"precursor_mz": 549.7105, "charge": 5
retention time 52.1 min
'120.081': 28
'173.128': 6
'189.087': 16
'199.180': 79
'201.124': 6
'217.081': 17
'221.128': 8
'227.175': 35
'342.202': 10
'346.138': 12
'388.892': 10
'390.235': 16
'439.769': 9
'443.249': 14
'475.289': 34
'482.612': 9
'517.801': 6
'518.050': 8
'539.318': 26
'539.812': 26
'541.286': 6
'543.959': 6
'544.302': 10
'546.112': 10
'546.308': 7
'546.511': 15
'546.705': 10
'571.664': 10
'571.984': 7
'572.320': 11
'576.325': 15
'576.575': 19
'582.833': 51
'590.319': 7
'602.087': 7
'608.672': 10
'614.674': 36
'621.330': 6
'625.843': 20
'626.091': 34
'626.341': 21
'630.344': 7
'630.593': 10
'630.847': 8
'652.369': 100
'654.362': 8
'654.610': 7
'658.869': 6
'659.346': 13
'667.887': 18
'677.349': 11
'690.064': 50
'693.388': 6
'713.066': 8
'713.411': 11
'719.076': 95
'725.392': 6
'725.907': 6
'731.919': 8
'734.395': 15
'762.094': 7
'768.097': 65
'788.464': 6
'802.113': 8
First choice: LIDTFSLIEHLQGLSQAVPRHTIR, 0.99
Mods: none
Theoretical neutral mass: 2743.5133 Da
Precursor mass error: +1.0 ppm
Backbone bonds with an ion: 17 of 23
Measured neutral mass: 2743.516 Da
Fragment ions: 120.081 (immonium F), 173.128 (internal-SL-CO), 189.087 (internal-DT-CO), 199.180 (a2), 201.124 (internal-SL), 217.081 (internal-DT), 227.175 (b2), 342.202 (b3), 388.892 (y10+++), 390.235 (y6++), 439.769 (y7++), 443.249 (b4), 475.289 (y8++), 539.318 (y9++), 546.112 (parent-H2O^5), 546.308 (parent-NH3^5), 546.511 (parent-NH3^5 M+1), 571.664 (y15+++), 582.833 (y10++), 590.319 (b5), 614.674 (y16+++), 652.369 (y17+++), 659.346 (b6-H2O), 667.887 (y12++), 677.349 (b6), 690.064 (y18+++), 719.076 (y19+++), 725.392 (b13-H2O++), 731.919 (y13++), 734.395 (b13++), 768.097 (y20+++), 788.464 (y14++)

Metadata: Sample conditions: run type: standard. Which fragmentation method? HCD. Origin: chemical peptide synthesis.